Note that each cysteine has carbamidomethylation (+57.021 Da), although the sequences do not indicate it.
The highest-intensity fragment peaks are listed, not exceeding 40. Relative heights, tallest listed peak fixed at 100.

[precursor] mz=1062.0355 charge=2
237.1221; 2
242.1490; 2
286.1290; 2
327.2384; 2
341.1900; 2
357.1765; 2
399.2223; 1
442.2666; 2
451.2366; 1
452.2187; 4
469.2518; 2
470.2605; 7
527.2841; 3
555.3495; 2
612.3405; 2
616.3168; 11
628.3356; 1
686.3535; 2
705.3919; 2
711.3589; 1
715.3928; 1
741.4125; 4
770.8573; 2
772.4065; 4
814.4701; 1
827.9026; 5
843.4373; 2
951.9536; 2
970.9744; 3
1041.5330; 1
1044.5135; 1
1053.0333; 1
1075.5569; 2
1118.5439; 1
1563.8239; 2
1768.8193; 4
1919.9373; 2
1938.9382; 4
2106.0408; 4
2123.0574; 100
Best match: AIGIDLGTTYSCVGVFQHGK
Confidence: secure
Lower-ranked matches: nothing close
PTMs: only the fixed ones
Elemental formula: C94H147N25O29S
Theoretical neutral mass: 2122.0517 Da
Cleavages seen: 13 of 19
Peptide ends: one end was not made by the enzyme
Residues whose order the peaks leave open: A1-I2, G7-T8, T9-Y10, S11-V13, G19-K20
Peak assignments:
* 242.1490 = b3
* 341.1900 = y3
* 399.2223 = int. IGID
* 442.2666 = a5
* 451.2366 = y4-H2O
* 452.2187 = y4-NH3
* 469.2518 = y4
* 470.2605 = b5
* 616.3168 = y5
* 715.3928 = y6
* 741.4125 = b8
* 770.8573 = y14++
* 772.4065 = y7
* 951.9536 = b18-NH3++
* 1053.0333 = parent-H2O++
* 1118.5439 = y10
* 1768.8193 = y16
* 1919.9373 = b18
* 1938.9382 = y18
* 2123.0574 = parent

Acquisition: The sample derives from Homo sapiens. Sample conditions: strain: Caco-2; material: cells. Proteolysis: trypsin. Acquisition was done on Q Exactive. Peaks come from MaxQuant's processed lists, in which most multiply charged fragments are given as 1+.